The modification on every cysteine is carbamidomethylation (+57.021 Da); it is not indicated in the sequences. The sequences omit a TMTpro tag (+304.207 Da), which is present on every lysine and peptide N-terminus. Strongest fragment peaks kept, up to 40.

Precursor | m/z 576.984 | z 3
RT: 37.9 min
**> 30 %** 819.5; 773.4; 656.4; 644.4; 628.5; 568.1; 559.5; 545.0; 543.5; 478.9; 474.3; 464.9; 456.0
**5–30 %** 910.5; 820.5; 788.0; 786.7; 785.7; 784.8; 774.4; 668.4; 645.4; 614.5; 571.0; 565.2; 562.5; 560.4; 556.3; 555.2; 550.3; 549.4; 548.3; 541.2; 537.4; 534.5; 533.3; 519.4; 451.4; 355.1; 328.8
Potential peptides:
- LTHYHEGLPTTR [99%]
Modifications: only the fixed ones | Share of listed intensity explained: 51% | Source protein: Multifunctional procollagen lysine hydroxylase and glycosyltransferase LH3 (Plod3, Q5U367) | Species: Rattus norvegicus
Ions assigned: b3++ = 328.8, y8++ = 456.0, y4+ = 474.3, b5++ = 478.9, b2+ = 519.4, y9++ = 537.4, b6++ = 543.5, precursor-H2O+++ = 571.0, b8++ or a3+ = 628.5, y6+ = 644.4, y6+ isotope = 645.4, b3+ or y11++ = 656.4, y7+ = 773.4, y7+ isotope = 774.4, b4+ = 819.5, b4+ isotope = 820.5, y8+ = 910.5

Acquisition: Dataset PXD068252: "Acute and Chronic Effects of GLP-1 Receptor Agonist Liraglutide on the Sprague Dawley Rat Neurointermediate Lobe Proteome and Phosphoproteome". This one is from Rattus norvegicus. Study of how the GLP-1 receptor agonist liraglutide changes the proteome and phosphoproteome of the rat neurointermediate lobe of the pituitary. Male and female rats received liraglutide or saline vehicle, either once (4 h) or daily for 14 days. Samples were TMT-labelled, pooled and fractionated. Experimental condition: material: neurointermediate lobe of pituitary; strain: Sprague Dawley; fraction: 10. Protease: trypsin. The spectra come from Orbitrap Fusion Lumos, and fragmentation was by CID. Fragments were measured at unit resolution, so match them within 0.5 m/z.